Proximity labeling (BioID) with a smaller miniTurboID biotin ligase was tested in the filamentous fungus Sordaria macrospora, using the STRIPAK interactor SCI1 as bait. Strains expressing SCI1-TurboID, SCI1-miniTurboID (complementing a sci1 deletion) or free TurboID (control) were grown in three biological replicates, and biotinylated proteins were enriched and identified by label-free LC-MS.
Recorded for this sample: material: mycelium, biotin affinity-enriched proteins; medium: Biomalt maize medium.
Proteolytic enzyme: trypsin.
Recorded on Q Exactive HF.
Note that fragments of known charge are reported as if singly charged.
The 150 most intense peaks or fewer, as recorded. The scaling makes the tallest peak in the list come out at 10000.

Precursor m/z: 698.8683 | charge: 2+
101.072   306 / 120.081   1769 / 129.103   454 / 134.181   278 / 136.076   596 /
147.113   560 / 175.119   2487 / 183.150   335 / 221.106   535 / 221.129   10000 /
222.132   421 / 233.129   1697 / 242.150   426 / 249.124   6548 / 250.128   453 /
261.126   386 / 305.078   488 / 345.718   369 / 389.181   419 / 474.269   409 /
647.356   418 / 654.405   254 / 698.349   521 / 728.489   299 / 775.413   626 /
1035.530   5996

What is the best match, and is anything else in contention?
{"TFIPYQLLMDR": "very strong, 99%"}

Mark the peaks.
101.072 = Imm-Q | 120.081 = Imm-F | 136.076 = Imm-Y | 175.119 = y1 | 221.129 = a2 | 222.132 = a2 isotope | 233.129 = internal PY-CO | 242.150 = internal QL | 249.124 = b2 | 250.128 = b2 isotope | 261.126 = internal PY | 389.181 = internal PYQ | 647.356 = y5 | 775.413 = y6 | 1035.530 = y8

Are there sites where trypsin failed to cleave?
The peptide contains none.

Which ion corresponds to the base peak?
It is a2 at m/z 221.129: the first 2 residues (TF), charge 1+, minus CO.

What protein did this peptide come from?
Siderophore iron transporter (SMACR_06384, A0A8S8ZNW5), residues 344 to 354.

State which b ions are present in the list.
b2.